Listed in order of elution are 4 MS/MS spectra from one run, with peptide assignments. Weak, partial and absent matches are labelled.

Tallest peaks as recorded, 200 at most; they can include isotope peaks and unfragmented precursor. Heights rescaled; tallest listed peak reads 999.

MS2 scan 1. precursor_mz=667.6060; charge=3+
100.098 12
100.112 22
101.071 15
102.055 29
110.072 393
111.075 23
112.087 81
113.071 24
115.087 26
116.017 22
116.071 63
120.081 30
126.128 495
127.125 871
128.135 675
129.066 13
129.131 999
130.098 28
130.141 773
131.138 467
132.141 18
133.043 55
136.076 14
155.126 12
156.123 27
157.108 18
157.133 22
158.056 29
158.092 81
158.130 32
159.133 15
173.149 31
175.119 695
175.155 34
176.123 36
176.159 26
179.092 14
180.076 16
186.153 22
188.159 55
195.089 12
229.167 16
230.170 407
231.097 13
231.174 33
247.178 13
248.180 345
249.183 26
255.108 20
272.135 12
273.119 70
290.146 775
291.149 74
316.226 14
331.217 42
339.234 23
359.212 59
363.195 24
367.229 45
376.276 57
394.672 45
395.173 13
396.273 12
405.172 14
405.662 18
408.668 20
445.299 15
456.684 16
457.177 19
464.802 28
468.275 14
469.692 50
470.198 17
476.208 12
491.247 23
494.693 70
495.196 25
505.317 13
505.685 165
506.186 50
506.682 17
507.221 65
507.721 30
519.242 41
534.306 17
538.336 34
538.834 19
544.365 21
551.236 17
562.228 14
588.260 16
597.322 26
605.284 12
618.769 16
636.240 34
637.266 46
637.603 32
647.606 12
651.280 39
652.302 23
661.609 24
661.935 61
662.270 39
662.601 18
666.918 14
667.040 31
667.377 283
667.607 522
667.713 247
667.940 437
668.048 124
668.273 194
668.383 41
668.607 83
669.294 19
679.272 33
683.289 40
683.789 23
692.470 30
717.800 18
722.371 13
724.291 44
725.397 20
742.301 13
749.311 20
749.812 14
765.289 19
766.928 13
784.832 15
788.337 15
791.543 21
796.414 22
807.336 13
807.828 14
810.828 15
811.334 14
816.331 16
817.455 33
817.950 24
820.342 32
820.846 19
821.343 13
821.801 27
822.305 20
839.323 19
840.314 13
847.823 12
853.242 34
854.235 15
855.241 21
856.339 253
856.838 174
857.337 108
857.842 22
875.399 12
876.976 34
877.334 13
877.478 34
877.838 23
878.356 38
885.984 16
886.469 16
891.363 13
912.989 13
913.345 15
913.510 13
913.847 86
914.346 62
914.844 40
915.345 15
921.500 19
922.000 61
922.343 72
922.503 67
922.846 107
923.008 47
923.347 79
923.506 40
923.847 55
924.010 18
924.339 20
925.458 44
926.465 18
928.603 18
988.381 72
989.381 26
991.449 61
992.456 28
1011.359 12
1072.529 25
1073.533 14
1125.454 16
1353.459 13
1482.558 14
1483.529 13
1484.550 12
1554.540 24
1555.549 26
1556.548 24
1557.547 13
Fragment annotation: -
Best match: unknown

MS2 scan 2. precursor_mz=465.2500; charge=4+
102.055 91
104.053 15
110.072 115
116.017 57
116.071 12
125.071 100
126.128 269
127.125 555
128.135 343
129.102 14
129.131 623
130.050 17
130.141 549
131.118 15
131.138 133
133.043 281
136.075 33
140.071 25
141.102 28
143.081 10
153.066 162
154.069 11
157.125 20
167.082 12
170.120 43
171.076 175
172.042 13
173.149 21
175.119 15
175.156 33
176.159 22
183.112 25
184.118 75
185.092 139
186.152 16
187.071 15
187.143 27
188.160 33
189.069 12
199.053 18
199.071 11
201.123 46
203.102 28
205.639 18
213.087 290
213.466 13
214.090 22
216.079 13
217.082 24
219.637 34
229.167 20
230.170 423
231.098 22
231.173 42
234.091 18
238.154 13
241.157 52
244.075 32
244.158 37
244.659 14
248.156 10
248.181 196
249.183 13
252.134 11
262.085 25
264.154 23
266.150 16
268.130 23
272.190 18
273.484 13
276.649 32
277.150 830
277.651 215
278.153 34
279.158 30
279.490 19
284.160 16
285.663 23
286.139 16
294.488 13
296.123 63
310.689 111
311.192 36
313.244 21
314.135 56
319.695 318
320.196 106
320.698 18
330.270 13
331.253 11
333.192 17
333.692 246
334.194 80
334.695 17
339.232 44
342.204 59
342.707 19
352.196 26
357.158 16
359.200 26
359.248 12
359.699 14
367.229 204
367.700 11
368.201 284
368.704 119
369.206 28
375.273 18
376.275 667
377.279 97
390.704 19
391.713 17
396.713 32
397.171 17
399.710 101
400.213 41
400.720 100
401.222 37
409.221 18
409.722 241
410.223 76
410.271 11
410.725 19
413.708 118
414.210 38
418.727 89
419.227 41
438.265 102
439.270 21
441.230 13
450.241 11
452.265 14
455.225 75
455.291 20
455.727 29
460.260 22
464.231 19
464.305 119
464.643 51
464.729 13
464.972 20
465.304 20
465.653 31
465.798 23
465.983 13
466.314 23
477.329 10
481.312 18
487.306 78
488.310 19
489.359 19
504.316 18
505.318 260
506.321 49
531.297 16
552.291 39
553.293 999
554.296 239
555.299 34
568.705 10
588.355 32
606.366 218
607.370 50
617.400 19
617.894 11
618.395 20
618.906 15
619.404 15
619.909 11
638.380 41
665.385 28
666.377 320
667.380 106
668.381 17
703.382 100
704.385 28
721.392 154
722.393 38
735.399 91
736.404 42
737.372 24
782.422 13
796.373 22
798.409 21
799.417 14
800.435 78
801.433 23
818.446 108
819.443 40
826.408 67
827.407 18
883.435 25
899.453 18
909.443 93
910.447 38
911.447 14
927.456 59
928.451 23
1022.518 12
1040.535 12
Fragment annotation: y1 +K[TMT6plex] = 376.275; y2 +E = 505.318; y3 +T = 606.366; y4 +D = 721.392; y5 +P = 818.446; y5++ = 409.722; b1 +[TMT6plex]-H = 367.229; b1++ = 184.118; b2 +A = 438.265; b2++ = 219.637; b3 +D = 553.293; b3++ = 277.150; b4 +I = 666.377; b4++ = 333.692; b5 +C[Carbamidomethyl] = 826.408; b5++ = 413.708; b6 +T = 927.456; b7 +L = 1040.535; y1-NH3 = 359.248; y2-H2O = 487.306; y2-H2O++ = 244.158; y3-H2O = 588.355; y4-H2O = 703.382; y4-H2O++ = 352.196; y5-H2O = 800.435; y5-H2O++ = 400.720; y11-H2O++ = 737.372; b6-H2O = 909.443; b6-H2O++ = 455.225; a1 = 339.232; a2 = 410.271; a4 = 638.380; a5 = 798.409; PD-CO internal = 185.092; AD internal = 187.071; DT-H2O internal = 199.071; TE-CO internal = 203.102; PD internal = 213.087; DT internal = 217.082; TE internal = 231.098; C[Carbamidomethyl]T-CO internal = 234.091; C[Carbamidomethyl]T-H2O internal = 244.075; C[Carbamidomethyl]T internal = 262.085; PDT-H2O internal = 296.123; PDT internal = 314.135; Imm-E = 102.055; Imm-H = 110.072; Imm-C(cam) = 133.043; cleaved tag = 230.170; reporter ion = 126.128; reporter ion = 127.125; reporter ion = 128.135; reporter ion = 129.131; reporter ion = 130.141; reporter ion = 131.138; PD internal iso1 = 214.090; cleaved tag iso1 = 231.173; y2-H2O++ iso1 = 244.659; b3++ iso1 = 277.651; b3++ iso2 = 278.153; b4++ iso1 = 334.194; b4++ iso2 = 334.695; y1 iso1 = 377.279; y5-H2O++ iso1 = 401.222; y5++ iso1 = 410.223; y5++ iso2 = 410.725; b5++ iso1 = 414.210; b2 iso1 = 439.270; b6-H2O++ iso1 = 455.727; y2-H2O iso1 = 488.310; y2 iso1 = 506.321; b3 iso1 = 554.296; b3 iso2 = 555.299; y3 iso1 = 607.370; b4 iso1 = 667.380; b4 iso2 = 668.381; y4-H2O iso1 = 704.385; y4 iso1 = 722.393; a5 iso1 = 799.417; y5-H2O iso1 = 801.433; y5 iso1 = 819.443; b5 iso1 = 827.407; b6-H2O iso1 = 910.447; b6-H2O iso2 = 911.447; b6 iso1 = 928.451
Best match: [TMT6plex]-HADIC[Carbamidomethyl]TLPDTEK[TMT6plex] (99%)
Molecular formula: C74[13C]8H134N18[15N]2O26S | Specificity: one end was not made by the enzyme

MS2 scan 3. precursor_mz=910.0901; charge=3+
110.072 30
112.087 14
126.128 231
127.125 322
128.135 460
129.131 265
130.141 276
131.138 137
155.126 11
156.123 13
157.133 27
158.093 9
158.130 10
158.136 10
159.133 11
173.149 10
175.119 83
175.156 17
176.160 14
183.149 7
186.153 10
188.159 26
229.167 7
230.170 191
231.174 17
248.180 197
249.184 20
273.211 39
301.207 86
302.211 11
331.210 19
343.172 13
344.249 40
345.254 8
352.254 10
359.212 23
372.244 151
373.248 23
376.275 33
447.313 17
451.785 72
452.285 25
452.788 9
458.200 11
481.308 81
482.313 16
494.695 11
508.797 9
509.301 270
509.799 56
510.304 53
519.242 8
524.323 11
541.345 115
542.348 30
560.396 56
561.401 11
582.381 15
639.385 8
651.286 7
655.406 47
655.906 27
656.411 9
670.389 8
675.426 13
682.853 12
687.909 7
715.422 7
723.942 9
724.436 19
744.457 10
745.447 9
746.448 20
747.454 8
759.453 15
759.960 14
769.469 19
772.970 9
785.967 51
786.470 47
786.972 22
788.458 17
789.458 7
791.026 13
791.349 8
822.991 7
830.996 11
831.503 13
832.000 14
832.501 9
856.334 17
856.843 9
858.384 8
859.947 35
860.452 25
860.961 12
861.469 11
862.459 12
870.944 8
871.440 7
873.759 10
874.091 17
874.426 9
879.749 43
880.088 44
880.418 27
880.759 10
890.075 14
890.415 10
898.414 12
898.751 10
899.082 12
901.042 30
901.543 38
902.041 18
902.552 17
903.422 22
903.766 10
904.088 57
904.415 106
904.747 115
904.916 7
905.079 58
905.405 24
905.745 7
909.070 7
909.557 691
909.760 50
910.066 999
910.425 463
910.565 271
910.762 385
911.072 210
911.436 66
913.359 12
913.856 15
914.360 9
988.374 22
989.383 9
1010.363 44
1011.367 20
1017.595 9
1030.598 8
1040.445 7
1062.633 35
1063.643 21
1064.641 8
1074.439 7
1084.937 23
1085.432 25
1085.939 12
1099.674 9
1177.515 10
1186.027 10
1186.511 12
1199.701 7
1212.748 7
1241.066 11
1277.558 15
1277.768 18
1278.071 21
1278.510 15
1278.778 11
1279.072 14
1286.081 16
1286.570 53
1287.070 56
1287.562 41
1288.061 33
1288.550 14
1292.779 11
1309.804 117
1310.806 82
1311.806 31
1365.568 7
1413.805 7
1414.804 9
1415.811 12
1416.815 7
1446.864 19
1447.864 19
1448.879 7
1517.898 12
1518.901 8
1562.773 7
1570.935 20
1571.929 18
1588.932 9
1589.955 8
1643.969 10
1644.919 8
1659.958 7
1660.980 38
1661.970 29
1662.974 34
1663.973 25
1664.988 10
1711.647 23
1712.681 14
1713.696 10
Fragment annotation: y1 +K[TMT6plex] = 376.275; y2 +A = 447.313; y3 +L = 560.396; y4 +D = 675.426; y5 +A = 746.448; y6++ +R = 451.785; y7 +D = 1017.595; y7++ = 509.301; y13++ = 870.944; b1 +[TMT6plex]-E = 359.212; b2 +C[Carbamidomethyl] = 519.242; b6 = 988.374; b6++ = 494.695; b9 +LLE[Cation:Na] = 1365.568; b12 +C[Carbamidomethyl]AD = 1711.647; b12++ = 856.334; b13++ +D = 913.856; b16++ +RAD = 1084.937; a3 = 651.286; parent-H2O+++ = 904.088; parent-NH3+++ = 904.415; DRA internal = 343.172; ADDR internal = 458.200; Imm-H = 110.072; Imm-R-NH3 = 112.087; cleaved tag = 230.170; reporter ion = 126.128; reporter ion = 127.125; reporter ion = 128.135; reporter ion = 129.131; reporter ion = 130.141; reporter ion = 131.138; cleaved tag iso1 = 231.174; y6++ iso1 = 452.285; y6++ iso2 = 452.788; y7++ iso1 = 509.799; y7++ iso2 = 510.304; y3 iso1 = 561.401; y5 iso1 = 747.454; y13++ iso1 = 871.440; parent-NH3+++ iso1 = 904.747; parent-NH3+++ iso2 = 905.079; parent-NH3+++ iso3 = 905.405; b13++ iso1 = 914.360; b6 iso1 = 989.383; b16++ iso1 = 1085.432; b16++ iso2 = 1085.939
Best match: [TMT6plex]-EC[Carbamidomethyl]C[Carbamidomethyl]HGDLLEC[Carbamidomethyl]ADDRADLAK[TMT6plex] plus a sodium ion in place of a proton (+21.982 Da), site not determined (90%)

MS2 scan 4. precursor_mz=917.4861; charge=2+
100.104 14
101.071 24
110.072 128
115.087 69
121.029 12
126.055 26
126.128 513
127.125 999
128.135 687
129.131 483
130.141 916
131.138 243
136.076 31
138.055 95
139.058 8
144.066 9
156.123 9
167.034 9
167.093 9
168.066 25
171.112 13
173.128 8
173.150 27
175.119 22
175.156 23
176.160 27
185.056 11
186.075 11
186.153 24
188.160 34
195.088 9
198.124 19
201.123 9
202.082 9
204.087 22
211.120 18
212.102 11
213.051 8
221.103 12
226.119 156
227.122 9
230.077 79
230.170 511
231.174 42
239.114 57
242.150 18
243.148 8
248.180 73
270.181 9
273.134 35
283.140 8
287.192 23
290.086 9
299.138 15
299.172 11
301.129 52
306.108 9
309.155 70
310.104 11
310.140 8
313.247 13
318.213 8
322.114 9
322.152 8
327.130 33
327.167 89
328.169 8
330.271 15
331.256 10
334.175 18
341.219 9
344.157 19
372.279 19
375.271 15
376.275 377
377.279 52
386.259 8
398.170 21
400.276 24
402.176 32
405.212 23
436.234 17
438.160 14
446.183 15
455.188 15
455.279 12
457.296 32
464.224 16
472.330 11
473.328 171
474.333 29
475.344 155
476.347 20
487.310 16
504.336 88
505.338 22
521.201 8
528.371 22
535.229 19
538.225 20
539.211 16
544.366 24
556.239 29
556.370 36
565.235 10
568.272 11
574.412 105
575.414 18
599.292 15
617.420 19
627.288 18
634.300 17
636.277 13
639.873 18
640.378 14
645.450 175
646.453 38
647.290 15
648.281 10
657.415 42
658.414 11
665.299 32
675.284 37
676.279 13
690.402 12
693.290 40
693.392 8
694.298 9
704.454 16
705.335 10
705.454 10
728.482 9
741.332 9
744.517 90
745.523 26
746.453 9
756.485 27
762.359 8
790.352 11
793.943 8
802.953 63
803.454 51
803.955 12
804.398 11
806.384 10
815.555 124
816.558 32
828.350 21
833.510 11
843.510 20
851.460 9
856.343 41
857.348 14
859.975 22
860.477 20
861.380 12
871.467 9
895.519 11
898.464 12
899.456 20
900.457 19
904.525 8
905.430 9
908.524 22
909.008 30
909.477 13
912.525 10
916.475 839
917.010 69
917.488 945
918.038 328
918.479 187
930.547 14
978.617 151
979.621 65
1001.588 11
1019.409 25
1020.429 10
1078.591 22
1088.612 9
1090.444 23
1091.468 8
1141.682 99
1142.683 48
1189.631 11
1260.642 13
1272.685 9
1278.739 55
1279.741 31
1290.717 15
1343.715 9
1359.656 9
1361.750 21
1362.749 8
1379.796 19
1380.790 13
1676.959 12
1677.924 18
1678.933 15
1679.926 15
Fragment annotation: y1 +K[TMT6plex] = 376.275; y2 +V = 475.344; y3 +V = 574.412; y4 +A = 645.450; y5 +V = 744.517; y6 +A = 815.555; y7 +Y = 978.617; y8 +Y = 1141.682; y9 +H = 1278.739; y9++ = 639.873; y10 +T = 1379.796; y10++ = 690.402; y12++ +PQ = 802.953; y13++ +N = 859.975; b2 +DN = 230.077; b3 +P = 327.130; b4 +Q = 455.188; b5 +T = 556.239; b6 +H = 693.290; y12-H2O++ = 793.943; y13-NH3++ = 851.460; b2-NH3 = 213.051; b3-NH3 = 310.104; b4-NH3 = 438.160; b5-H2O = 538.225; b5-NH3 = 539.211; b6-H2O = 675.284; a2 = 202.082; a3 = 299.138; a6 = 665.299; parent++ = 917.488; AV internal = 171.112; PQ-CO internal = 198.124; TH-CO internal = 211.120; NP internal = 212.102; TH-H2O internal = 221.103; PQ internal = 226.119; TH internal = 239.114; AVA internal = 242.150; VAV internal = 270.181; HY-CO internal = 273.134; HY internal = 301.129; PQT-H2O internal = 309.155; PQT internal = 327.167; YAV internal = 334.175; AVAV internal = 341.219; YYA internal = 398.170; THY internal = 402.176; YAVA internal = 405.212; PQTH internal = 464.224; HYYA internal = 535.229; PQTHY internal = 627.288; PQTHYY internal = 790.352; Imm-Q = 101.071; Imm-H = 110.072; Imm-Y = 136.076; cleaved tag = 230.170; reporter ion = 126.128; reporter ion = 127.125; reporter ion = 128.135; reporter ion = 129.131; reporter ion = 130.141; reporter ion = 131.138; PQ internal iso1 = 227.122; cleaved tag iso1 = 231.174; PQT internal iso1 = 328.169; y1 iso1 = 377.279; y2 iso1 = 476.347; y3 iso1 = 575.414; y9++ iso1 = 640.378; y4 iso1 = 646.453; b6 iso1 = 694.298; y5 iso1 = 745.523; y12++ iso1 = 803.454; y12++ iso2 = 803.955; y6 iso1 = 816.558; y13++ iso1 = 860.477; y7 iso1 = 979.621; y8 iso1 = 1142.683; y9 iso1 = 1279.741; y10 iso1 = 1380.790
Best match: DNPQTHYYAVAVVK[TMT6plex] (99%)
Molecular formula: C81[13C]4H129N20[15N]O24

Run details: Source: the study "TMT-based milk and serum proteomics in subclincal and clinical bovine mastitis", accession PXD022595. Sample species: Bos taurus. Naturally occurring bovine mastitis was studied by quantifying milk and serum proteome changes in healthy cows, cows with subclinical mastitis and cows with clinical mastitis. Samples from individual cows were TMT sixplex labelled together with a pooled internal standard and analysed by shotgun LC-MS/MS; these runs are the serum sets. Recorded for this sample: material: serum. Digestion of the proteins employed trypsin. The measurements were made on Q Exactive.